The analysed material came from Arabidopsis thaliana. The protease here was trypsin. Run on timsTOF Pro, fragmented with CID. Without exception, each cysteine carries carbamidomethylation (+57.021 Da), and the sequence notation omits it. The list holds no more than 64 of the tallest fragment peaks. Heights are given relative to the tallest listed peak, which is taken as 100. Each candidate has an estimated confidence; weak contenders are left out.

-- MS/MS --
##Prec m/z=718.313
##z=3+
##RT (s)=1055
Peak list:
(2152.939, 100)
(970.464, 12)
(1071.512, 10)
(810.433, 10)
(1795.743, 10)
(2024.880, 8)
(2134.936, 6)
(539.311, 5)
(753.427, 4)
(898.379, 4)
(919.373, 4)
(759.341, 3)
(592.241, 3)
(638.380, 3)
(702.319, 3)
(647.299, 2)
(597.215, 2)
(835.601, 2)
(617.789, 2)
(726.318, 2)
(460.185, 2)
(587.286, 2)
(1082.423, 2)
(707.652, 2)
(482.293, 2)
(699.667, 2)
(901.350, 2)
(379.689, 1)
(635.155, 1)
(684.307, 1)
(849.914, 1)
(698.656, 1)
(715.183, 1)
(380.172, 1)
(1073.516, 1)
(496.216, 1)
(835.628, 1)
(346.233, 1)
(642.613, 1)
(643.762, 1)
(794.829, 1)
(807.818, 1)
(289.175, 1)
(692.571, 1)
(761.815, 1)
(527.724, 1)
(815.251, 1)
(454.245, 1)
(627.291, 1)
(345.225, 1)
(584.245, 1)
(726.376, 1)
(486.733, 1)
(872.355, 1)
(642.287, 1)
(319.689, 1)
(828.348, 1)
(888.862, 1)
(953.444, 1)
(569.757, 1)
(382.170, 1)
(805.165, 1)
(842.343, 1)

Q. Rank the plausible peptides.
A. GATKGGN[Deamidated]DGCYTCGDVGHVAR - 0.98

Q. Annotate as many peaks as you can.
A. 319.689 is y6(2+), 345.225 is y3, 380.172 is b9(2+), 454.245 is b6-18, 460.185 is b10(2+), 482.293 is y4, 539.311 is y5, 587.286 is b7, 592.241 is b12(2+), 617.789 is y11(2+), 638.380 is y6, 684.307 is b8-18, 702.319 is b8, 726.318 is y13(2+), 759.341 is b9, 807.818 is b16(2+), 810.433 is y8, 898.379 is y17(2+), 901.350 is b10-18, 919.373 is b10, 953.444 is y9-17, 970.464 is y9, 1071.512 is y10, 1082.423 is b11, 1795.743 is y17, 2024.880 is y19, 2152.939 is precursor

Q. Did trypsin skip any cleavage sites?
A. The enzyme failed to cut after K4, giving a count of 1.